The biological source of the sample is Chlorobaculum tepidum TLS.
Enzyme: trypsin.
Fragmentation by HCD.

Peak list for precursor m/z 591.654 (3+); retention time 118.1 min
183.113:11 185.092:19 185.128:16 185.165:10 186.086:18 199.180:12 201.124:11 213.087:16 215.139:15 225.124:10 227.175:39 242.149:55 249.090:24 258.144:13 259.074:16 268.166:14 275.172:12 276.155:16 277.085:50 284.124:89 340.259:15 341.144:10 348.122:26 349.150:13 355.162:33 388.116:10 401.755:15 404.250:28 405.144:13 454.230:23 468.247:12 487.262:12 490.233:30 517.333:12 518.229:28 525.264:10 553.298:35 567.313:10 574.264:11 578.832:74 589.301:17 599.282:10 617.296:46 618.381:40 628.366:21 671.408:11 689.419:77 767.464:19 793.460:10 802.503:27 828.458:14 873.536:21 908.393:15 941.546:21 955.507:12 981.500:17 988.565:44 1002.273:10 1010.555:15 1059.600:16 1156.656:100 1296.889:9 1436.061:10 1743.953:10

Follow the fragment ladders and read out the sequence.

A neutral mass of 1771.940 Da follows from the precursor at m/z 591.654 with charge 3+.

y series, read from the C-terminus, beginning at water plus a proton (19.018):
y2 276.155: +257.137 = a gap that could be E + K, or R + T
y3 404.250: +128.095 = K
y4 517.333: +113.083 = L/I
y5 618.381: +101.048 = T
y6 689.419: +71.038 = A
y7 802.503: +113.084 = L/I
y8 873.536: +71.033 = A
y9 988.565: +115.029 = D
y10 1059.600: +71.035 = A
y11 1156.656: +97.056 = P
Final y -> MH+: 616.29 = an unread stretch

b ions, from the N-terminus, starting at a proton (1.007):
b2 277.085: +276.078 = a gap that could be E + M(+15.99)
b3 348.122: +71.037 = A
b4 405.144: +57.022 = G
b5 518.229: +113.085 = L/I
b6 617.296: +99.067 = V

Putting the steps together: {276.078}AGLVPADALATLK{257.137}. This is not a full sequence. L is written for L/I.

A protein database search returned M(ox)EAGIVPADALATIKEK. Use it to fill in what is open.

Gap 276.078 -> M(ox)E (276.078)
Gap 257.137 -> EK (257.138)
The peptide's calculated mass is 1771.939 Da.

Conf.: confident, 99%
Labelled peaks:
- int. AL, 185.128
- b2-CH4SO+, 213.087
- int. TI, 215.139
- int. AGI, 242.149
- a2+, 249.090
- y2-H2O+, 258.144
- b2-H2O+, 259.074
- int. VPA, 268.166
- y2+, 276.155
- b2+, 277.085
- b3-CH4SO+, 284.124
- b4-CH4SO+, 341.144
- b3+, 348.122
- int. PADA, 355.162
- y7++, 401.755
- y3+, 404.250
- b4+, 405.144
- b5-CH4SO+, 454.230
- int. PADAL, 468.247
- a5+, 490.233
- y4+, 517.333
- b5+, 518.229
- b6-CH4SO+, 553.298
- y11++, 578.832
- a6+, 589.301
- b6-H2O+, 599.282
- b6+, 617.296
- y5+, 618.381
- y12++, 628.366
- y6-H2O+, 671.408
- y6+, 689.419
- y7+, 802.503
- y8+, 873.536
- y9+, 988.565
- y10+, 1059.600
- y11+, 1156.656